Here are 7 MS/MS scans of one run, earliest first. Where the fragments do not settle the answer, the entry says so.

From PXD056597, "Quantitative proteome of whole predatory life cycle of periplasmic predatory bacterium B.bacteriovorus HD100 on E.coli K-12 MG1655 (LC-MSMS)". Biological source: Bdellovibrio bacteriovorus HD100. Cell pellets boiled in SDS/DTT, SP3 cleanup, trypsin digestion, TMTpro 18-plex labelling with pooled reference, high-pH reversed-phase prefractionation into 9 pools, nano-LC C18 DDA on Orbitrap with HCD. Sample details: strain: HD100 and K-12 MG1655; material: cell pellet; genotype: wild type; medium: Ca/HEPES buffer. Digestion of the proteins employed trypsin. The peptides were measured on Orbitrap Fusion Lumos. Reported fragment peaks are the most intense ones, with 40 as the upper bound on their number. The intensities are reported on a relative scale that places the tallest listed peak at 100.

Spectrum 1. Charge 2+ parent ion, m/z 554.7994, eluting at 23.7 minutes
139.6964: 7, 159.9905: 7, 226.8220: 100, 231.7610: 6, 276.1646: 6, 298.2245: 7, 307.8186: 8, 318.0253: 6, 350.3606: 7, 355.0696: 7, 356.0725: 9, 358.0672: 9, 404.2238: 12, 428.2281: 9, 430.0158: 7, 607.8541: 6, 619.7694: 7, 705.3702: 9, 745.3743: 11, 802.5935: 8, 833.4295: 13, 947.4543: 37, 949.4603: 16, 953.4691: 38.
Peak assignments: 276.1646 [y_2] | 404.2238 [y_4] | 705.3702 [b_4] | 833.4295 [b_6]
Proposed peptide: [TMTpro]-EAAEAGTR
Probability: 30%

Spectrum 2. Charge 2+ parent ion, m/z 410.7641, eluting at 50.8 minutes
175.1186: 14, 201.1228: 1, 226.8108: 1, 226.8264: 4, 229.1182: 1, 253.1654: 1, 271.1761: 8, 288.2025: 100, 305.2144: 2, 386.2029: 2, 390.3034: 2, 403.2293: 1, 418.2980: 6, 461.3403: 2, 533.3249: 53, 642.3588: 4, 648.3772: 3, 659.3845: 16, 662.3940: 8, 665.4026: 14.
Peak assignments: none
Proposed peptide: unassigned

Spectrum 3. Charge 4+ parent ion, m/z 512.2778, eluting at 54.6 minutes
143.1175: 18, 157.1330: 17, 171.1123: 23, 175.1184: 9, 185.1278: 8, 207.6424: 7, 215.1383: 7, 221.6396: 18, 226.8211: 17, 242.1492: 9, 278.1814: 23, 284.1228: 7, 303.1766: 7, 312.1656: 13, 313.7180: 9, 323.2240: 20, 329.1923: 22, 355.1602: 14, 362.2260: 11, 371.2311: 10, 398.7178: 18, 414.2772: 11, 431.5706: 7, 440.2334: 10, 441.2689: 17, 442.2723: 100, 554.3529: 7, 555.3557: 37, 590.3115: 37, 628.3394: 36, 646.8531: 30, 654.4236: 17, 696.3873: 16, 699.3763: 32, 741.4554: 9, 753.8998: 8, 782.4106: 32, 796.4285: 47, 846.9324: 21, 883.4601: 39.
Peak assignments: none
Proposed peptide: unidentified
A peptide near this m/z would explain some peaks: [TMTpro]-HLVSPADALPGR, 3+, precursor 512.97. Ions: 175.1184 [y_1] | 329.1923 [y_3] | 555.3557 [b_2] | 628.3394 [y_6] | 654.4236 [b_3] | 699.3763 [y_7] | 741.4554 [b_4] | 796.4285 [y_8] | 883.4601 [y_9]

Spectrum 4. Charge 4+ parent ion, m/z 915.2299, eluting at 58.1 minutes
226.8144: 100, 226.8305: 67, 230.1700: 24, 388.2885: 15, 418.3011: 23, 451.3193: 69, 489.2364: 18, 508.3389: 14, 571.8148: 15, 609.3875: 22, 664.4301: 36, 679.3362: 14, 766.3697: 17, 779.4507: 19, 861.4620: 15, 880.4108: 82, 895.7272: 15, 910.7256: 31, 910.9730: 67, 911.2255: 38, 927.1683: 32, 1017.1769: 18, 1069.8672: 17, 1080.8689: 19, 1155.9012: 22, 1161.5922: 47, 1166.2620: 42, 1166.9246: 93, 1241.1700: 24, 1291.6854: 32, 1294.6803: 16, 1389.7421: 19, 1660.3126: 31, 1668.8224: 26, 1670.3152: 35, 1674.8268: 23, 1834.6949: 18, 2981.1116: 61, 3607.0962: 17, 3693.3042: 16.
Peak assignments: none
Proposed peptide: no reliable match

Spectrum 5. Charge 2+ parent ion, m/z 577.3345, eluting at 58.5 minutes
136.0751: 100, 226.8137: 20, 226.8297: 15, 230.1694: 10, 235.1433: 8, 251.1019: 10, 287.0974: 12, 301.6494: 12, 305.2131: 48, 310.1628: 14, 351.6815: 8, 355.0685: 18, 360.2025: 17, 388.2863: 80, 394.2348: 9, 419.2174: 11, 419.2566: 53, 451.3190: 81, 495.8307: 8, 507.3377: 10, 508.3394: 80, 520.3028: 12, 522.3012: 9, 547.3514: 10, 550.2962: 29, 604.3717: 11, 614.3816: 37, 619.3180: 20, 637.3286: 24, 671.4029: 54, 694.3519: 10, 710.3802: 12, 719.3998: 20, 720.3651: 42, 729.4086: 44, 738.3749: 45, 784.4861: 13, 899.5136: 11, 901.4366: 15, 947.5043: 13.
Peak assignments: none
Proposed peptide: none found

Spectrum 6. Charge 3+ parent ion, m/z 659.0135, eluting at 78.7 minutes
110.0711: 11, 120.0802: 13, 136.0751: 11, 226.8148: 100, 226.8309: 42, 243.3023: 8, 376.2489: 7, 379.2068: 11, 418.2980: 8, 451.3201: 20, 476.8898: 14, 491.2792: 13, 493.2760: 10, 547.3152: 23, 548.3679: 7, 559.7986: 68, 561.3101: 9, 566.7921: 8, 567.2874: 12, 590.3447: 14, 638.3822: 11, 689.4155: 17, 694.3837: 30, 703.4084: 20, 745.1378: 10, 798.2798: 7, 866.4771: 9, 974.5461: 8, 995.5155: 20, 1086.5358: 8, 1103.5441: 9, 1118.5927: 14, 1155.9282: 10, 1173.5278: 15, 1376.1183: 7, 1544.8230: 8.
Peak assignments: 561.3101 [y_5] | 1173.5278 [y_10] | 376.2489 [b_1] | 491.2792 [b_2] | 590.3447 [b_3] | 689.4155 [b_4] | 974.5461 [b_7] | 120.0802 [Imm-F] | 136.0751 [Imm-Y]
Proposed peptide: [TMTpro]-ADVVIGDYNYAFAPR
Probability: 90%
Modified residues: a TMTpro tag on the N-terminus; Bond coverage: 7 of 14; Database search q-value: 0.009; From protein: Similar to ATP dependent helicase (Bd0255, Q6MR44)

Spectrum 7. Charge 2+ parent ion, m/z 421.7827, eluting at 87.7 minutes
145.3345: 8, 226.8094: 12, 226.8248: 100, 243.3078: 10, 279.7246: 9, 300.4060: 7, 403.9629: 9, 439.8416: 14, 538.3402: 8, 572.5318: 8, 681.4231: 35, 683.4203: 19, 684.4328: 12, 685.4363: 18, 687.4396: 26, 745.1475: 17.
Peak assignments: none
Proposed peptide: unknown